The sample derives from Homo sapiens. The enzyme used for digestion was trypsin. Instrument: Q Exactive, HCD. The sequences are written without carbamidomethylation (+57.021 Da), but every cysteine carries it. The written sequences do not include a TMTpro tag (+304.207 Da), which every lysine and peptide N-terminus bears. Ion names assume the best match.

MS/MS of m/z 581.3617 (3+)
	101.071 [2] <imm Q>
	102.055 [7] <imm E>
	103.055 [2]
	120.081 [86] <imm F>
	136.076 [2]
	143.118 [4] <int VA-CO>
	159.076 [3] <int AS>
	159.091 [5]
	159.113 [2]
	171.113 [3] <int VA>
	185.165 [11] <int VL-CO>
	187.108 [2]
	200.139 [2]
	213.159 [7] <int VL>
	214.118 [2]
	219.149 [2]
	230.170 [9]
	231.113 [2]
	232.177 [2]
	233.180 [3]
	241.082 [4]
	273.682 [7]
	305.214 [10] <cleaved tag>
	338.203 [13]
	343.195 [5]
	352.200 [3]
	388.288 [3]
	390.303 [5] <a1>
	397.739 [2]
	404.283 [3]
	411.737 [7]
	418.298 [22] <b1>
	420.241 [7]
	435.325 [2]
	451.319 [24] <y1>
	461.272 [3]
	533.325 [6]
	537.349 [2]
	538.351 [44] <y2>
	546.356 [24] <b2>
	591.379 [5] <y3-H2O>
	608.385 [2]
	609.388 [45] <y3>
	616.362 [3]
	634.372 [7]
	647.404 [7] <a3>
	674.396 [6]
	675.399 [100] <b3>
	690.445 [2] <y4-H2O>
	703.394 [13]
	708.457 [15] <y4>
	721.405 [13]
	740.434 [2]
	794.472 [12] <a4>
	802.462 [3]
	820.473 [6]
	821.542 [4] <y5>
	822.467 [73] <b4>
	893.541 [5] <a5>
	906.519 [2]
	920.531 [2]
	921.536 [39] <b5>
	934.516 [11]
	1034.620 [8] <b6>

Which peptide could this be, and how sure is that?
1. LQEFVLVASK | firm, 99%